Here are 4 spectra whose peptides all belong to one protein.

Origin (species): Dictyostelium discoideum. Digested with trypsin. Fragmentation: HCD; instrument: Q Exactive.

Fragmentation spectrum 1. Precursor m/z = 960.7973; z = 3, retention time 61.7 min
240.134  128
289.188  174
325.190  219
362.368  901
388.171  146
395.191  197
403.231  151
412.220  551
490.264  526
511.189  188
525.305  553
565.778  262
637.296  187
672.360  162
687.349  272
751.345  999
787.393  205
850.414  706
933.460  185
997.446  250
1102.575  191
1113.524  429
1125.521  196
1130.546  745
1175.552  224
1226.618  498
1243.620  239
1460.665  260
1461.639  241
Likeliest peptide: SPLNLFDTANGIIGNNNQM(ox)VNM(ox)SNAAK (prob. 0.99)
Annotated peaks: y(7) at 751.345, b(11) at 1130.546, y(8) at 850.414, b(5) at 525.305, b(4) at 412.220, y(5) at 490.264, b(12)-NH3 at 1226.618, b(11)-NH3 at 1113.524, y(14)-CH4SO at 1460.665, y(9) at 997.446, b(12) at 1243.620, y(11)-CH4SO at 1175.552, int(PLN) at 325.190, b(7) at 787.393, b(4)-NH3 at 395.191, y(10) at 1125.521, y(6) at 637.296, y(3) at 289.188, b(6) at 672.360, y(4) at 403.231

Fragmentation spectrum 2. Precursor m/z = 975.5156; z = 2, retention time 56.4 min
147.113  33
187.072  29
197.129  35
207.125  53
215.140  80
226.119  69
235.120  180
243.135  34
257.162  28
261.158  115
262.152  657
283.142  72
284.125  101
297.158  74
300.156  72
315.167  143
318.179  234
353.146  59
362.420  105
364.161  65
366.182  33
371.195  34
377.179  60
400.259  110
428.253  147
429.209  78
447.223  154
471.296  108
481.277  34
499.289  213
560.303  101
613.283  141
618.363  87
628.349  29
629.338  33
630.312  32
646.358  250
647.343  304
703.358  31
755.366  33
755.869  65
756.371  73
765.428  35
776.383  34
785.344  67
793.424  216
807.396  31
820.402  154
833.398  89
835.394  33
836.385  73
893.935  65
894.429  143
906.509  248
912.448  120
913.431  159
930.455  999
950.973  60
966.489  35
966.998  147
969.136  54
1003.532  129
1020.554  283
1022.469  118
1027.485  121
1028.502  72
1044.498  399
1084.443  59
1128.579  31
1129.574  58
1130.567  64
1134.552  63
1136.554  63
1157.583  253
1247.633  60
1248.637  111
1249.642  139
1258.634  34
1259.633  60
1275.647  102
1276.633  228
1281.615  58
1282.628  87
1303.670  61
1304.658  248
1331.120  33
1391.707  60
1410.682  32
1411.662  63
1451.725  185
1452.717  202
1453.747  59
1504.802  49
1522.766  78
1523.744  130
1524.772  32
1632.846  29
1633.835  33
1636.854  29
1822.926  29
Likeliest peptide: KGELAFFLNPGESLEGNK (prob. 0.90)
Annotated peaks: y(9) at 930.455, y(10) at 1044.498, y(6) at 647.343, b(9) at 1020.554, y(11) at 1157.583, b(6) at 646.358, y(12) at 1304.658, b(8) at 906.509, y(3) at 318.179, b(7) at 793.424, b(5) at 499.289, y(13) 13C at 1452.717, y(13) at 1451.725, y(9)-NH3 at 913.431, y(4) at 447.223, b(4) at 428.253, p-NH3^2 at 966.998, b(3) at 315.167, int(PGESLE) at 613.283, b(9)-NH3 at 1003.532, y(10)-NH3 at 1027.485, y(9)-H2O at 912.448, y(2) at 261.158, a(4) at 400.259, a(5) at 471.296, y(5) at 560.303, int(PGE) at 284.125, y(8) at 833.398, a(6) at 618.363, int(EL-CO) at 215.140, y(4)-H2O at 429.209, y(14) at 1522.766, b(3)-H2O at 297.158, int(GEL) at 300.156, b(17)-NH3^2 at 893.935, b(12) at 1303.670, p-H2O^2 at 966.489, a(7) at 765.428, int(GELA) at 371.195, b(5)-H2O at 481.277, int(EL) at 243.135, y(7) at 776.383, b(6)-NH3 at 629.338, y(1) at 147.113, int(AFF) at 366.182, y(6)-NH3 at 630.312, b(15) at 1632.846, int(GE) at 187.072, b(6)-H2O at 628.349

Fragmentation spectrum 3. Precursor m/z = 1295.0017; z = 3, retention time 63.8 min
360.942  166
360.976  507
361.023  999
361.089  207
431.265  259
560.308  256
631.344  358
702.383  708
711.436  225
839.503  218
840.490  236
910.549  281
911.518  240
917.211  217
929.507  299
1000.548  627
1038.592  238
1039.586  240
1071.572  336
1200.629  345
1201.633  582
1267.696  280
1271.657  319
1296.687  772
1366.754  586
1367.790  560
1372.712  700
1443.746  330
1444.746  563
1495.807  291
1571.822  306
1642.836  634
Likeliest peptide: KDLLQLQAQSAAVESTGQATAEAQATAEAANIAAEANVK (prob. 0.99)
Annotated peaks: y(7) at 702.383, y(14) at 1372.712, y(17) at 1642.836, y(10) at 1000.548, b(13) at 1366.754, y(15) 13C at 1444.746, y(6) at 631.344, y(12) at 1200.629, y(11) at 1071.572, y(15) at 1443.746, y(13) at 1271.657, y(16) at 1571.822, y(9) at 929.507, b(14) at 1495.807, b(8) at 910.549, b(12) at 1267.696, y(4) at 431.265, y(5) at 560.308, b(9) at 1038.592, b(6) at 711.436, b(7) at 839.503

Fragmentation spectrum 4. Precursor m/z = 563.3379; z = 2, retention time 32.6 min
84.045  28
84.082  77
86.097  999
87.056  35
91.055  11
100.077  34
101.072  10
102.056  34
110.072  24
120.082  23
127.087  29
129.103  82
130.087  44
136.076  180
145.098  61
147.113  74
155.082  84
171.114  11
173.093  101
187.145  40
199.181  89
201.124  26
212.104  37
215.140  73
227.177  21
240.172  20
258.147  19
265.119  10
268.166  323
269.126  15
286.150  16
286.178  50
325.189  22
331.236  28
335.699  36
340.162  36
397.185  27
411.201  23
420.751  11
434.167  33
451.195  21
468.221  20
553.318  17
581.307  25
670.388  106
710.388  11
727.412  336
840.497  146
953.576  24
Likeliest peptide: ATIIGPNQALK (prob. 0.99)
Annotated peaks: L/I immonium at 86.097, y(7) at 727.412, b(3)-H2O at 268.166, y(8) at 840.497, y(6) at 670.388, b(2) at 173.093, int(II-CO) at 199.181, b(2)-H2O at 155.082, y(1)-H2O at 129.103, K-NH3 immonium at 84.082, y(1) at 147.113, int(TI) at 215.140, a(2) at 145.098, b(3) at 286.178, y(1)-NH3 at 130.087, int(TI-CO) at 187.145, int(PN) at 212.104, int(PNQ) at 340.162, y(6)^2 at 335.699, N immonium at 87.056, Q-NH3 immonium at 84.045, y(3) at 331.236, int(GPNQ) at 397.185, y(9) at 953.576, int(PNQA) at 411.201, int(II) at 227.177, int(GPN) at 269.126, y(8)^2 at 420.751, y(7)-NH3 at 710.388, int(IG) at 171.114, Q immonium at 101.072

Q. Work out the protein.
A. Major vault protein alpha (mvpA, P34118).

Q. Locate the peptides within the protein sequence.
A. ATIIGPNQALK (164-174), KGELAFFLNPGESLEGNK (303-320), KDLLQLQAQSAAVESTGQATAEAQATAEAANIAAEANVK (678-716), SPLNLFDTANGIIGNNNQMVNMSNAAK (811-837).

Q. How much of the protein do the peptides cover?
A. 11% (95 of 843 residues).